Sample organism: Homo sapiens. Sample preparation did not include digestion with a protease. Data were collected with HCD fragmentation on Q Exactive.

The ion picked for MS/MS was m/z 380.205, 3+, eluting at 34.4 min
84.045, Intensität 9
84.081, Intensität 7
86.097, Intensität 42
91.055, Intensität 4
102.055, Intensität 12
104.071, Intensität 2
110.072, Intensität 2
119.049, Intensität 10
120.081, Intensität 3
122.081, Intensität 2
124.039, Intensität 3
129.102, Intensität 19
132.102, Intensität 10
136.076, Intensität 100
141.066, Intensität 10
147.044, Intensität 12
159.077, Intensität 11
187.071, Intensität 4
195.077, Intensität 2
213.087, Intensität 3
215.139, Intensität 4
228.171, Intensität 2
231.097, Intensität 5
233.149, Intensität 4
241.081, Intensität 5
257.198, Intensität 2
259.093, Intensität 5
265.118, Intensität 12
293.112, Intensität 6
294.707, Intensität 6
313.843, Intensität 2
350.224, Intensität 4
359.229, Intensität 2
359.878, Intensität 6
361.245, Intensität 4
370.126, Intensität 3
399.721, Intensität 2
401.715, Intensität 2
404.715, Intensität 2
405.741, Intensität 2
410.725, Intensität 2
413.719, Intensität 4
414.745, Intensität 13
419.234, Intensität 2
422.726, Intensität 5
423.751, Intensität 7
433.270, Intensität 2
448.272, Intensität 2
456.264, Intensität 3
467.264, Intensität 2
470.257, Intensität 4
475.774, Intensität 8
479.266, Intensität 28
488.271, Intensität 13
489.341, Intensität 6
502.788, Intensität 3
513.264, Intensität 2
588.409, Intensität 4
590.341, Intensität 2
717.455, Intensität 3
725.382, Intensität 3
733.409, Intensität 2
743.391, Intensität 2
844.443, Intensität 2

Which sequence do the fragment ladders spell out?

The precursor m/z of 380.205 at charge 3+ translates to a neutral mass of 1137.593 Da.

Stepping through the y ions from the C-terminus, beginning from water plus a proton (19.018):
y1 132.102: +113.084 = L/I
y2 233.149: +101.047 = T
y3 361.245: +128.096 = K
y4 489.341: +128.096 = K
y5 588.409: +99.068 = V
y6 717.455: +129.046 = E
Subtract the last y ion from the whole peptide (MH+): 421.15 = an open gap

What the steps support is {421.15}EVKKTL; they leave the rest open. Leu and Ile weigh the same, so both are written L.

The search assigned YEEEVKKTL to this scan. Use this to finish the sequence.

The gap of 421.15 is YEE, calculated 421.149.
Total: 1137.592 Da calculated, 1137.593 Da from the precursor.

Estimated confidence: almost certain
Fragment ions: y1 at 132.102 | y2 at 233.149 | y3 at 361.245 | y4 at 489.341 | y5 at 588.409 | y5 2+ at 294.707 | y6 at 717.455 | y6 2+ at 359.229 | y7 2+ at 423.751 | y8 2+ at 488.271 | b2 at 293.112 | y2-H2O at 215.139 | y6-H2O 2+ at 350.224 | y7-H2O 2+ at 414.745 | y8-H2O 2+ at 479.266 | a2 at 265.118 | VK internal at 228.171 | EE-CO internal at 231.097 | EE-H2O internal at 241.081 | KK internal at 257.198 | EE internal at 259.093 | immonium E-H2O at 84.045 | immonium K-NH3 at 84.081 | immonium L/I at 86.097 | immonium E at 102.055 | immonium Y at 136.076